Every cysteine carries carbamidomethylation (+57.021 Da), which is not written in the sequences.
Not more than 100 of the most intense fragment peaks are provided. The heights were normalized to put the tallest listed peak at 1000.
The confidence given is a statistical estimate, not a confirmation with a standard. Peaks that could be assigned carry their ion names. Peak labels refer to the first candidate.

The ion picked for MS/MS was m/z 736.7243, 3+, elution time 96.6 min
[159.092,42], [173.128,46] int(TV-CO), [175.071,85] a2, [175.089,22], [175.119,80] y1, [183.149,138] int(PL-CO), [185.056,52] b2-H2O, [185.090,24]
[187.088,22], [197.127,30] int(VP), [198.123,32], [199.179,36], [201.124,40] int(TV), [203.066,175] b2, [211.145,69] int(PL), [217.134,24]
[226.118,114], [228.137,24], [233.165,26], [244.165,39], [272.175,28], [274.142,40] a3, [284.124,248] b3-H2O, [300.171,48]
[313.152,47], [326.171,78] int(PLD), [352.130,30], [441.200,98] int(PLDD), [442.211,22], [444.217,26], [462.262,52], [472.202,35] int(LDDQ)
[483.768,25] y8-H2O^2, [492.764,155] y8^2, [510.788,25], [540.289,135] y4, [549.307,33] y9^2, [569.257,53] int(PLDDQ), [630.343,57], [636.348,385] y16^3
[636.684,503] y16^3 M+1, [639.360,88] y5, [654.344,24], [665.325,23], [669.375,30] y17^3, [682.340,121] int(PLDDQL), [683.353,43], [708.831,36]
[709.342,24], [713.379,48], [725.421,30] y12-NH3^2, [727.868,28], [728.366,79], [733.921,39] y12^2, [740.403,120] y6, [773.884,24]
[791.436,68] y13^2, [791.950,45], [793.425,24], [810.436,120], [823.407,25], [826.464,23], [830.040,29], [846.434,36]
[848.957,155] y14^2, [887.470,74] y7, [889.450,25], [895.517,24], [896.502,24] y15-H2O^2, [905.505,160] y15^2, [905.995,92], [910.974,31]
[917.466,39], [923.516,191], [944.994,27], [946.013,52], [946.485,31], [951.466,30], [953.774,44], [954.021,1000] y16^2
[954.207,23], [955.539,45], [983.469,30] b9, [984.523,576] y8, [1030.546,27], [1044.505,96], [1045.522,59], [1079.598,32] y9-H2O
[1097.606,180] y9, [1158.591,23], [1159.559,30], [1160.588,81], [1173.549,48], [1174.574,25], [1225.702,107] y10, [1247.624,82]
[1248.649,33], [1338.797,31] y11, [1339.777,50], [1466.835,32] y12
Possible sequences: {"DSVPLDDQLKLPFTVVHER": "99%"}
Calculated monoisotopic mass: 2207.1586 Da; Precursor error: -3.4 ppm; Explained intensity: 68%; Bonds covered: 15 of 18; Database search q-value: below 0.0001; Protein match: GPI transamidase component PIG-S (Pigs, G3IK45); Measured neutral mass: 2207.151 Da; Residues the ladder does not order: D1-S2, V16-E18

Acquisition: The sample is from Cricetulus griseus. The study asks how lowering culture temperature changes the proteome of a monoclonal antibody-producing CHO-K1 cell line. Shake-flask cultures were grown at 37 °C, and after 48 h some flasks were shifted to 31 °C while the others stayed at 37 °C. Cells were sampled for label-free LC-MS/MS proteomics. Recorded for this sample: strain: CHO-K1 (monoclonal antibody producing); material: cells; medium: SFM-II; treatment: 37 °C (no shift). Proteins were digested with trypsin. Instrument: Orbitrap Eclipse (fragmentation by HCD).